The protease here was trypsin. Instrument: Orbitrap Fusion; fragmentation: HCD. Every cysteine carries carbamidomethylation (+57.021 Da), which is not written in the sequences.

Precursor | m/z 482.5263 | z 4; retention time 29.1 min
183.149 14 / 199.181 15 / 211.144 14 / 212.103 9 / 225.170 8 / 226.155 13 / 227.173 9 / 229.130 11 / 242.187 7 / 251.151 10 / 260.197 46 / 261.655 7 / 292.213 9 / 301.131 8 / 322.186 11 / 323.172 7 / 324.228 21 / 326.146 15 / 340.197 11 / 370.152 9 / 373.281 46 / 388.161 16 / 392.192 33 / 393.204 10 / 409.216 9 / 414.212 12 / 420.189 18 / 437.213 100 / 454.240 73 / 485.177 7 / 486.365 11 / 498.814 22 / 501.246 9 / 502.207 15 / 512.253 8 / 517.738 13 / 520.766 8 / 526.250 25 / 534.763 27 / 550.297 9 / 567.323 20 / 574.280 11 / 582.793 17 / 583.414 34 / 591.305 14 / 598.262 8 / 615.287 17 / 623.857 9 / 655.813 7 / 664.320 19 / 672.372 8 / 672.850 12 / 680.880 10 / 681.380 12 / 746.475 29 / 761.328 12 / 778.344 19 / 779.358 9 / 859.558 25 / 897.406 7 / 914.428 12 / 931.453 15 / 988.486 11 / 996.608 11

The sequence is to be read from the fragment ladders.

Precursor m/z 482.5263 at 4+ works out to 1926.076 Da neutral mass.

Stepping through the y ions from the C-terminus, beginning from water plus a proton (19.018):
y2 260.197: +241.179 = a gap that fits K + L/I (order open)
y3 373.281: +113.084 = L/I
y4 486.365: +113.084 = L/I
y5 583.414: +97.049 = P
y6 746.475: +163.061 = Y
y7 859.558: +113.083 = L/I
y8 996.608: +137.050 = H
Remaining mass between the last y ion and MH+: 930.48 = a gap, left open

From the N-terminus, the b series, with one proton (1.007) as its origin:
b2 226.155: +225.148 = a gap that fits K + P (order open)
b3 340.197: +114.042 = N
b4 454.240: +114.043 = N
b5 567.323: +113.083 = L/I
b6 681.380: +114.057 = N

Joining the ladders at b 681.380 and y 996.608: 250.10 = a gap that fits S + Y (order open)

That gives (225.148 Da)NNLN(250.10 Da)HLYPLL(241.179 Da); these steps do not settle the rest. Read L as L or I.

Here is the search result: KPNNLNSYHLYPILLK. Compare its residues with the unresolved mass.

The gap of 225.148 is KP, calculated 225.148.
The gap of 250.10 is SY, calculated 250.095.
The gap of 241.179 is LK, calculated 241.179.
Calculated mass 1926.073 Da; observed 1926.076 Da.

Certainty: 0.99
Ion assignments: int PI-28 = 183.149; int IL-28 = 199.181; int PI = 211.144; int PN = 212.103; b2 = 226.155; int IL = 227.173; y2-18 = 242.187; int HL = 251.151; y2 = 260.197; y5^2+ = 292.213; int YH = 301.131; b3-18 = 322.186; b3-17 = 323.172; int PIL = 324.228; int PNN = 326.146; b3 = 340.197; int SYH-18 = 370.152; y3 = 373.281; int SYH = 388.161; int YHL = 414.212; b4-17 = 437.213; b4 = 454.240; y4 = 486.365; y8^2+ = 498.814; int SYHL = 501.246; b9-17^2+ = 526.250; b9^2+ = 534.763; b5-17 = 550.297; b5 = 567.323; b10-17^2+ = 582.793; y5 = 583.414; b10^2+ = 591.305; y10^2+ = 623.857; b11-17^2+ = 664.320; y11-17^2+ = 672.372; b11^2+ = 672.850; y11^2+ = 680.880; b6 = 681.380; y6 = 746.475; y7 = 859.558; b8-17 = 914.428; b8 = 931.453; y8 = 996.608